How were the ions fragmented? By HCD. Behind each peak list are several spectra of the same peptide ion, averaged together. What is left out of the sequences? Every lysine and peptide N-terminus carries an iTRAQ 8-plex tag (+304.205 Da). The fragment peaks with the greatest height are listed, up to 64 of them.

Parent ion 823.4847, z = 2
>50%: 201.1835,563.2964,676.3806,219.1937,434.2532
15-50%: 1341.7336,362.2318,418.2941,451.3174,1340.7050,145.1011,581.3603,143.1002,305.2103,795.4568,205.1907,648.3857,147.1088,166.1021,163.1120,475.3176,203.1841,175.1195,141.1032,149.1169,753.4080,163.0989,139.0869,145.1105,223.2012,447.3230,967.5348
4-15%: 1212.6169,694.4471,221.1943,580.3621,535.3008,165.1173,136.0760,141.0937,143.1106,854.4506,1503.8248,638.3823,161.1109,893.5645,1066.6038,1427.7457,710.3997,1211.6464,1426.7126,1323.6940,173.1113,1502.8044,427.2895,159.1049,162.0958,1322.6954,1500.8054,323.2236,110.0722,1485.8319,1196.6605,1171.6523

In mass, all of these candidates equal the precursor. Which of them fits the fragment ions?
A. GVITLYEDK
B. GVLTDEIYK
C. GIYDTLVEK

C fits best. The counts of b and y ions that match are 2 for A, 2 for B and 11 for C.

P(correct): 0.99
Interpreted peaks: 362.2318 is b1; 451.3174 is y1; 305.2103 is cleaved tag; 475.3176 is b2; 753.4080 is b4; 447.3230 is a2; 967.5348 is b6; 580.3621 is y2; 136.0760 is imm Y; 854.4506 is b5; 638.3823 is b3; 893.5645 is y5; 1066.6038 is b7; 1171.6523 is y7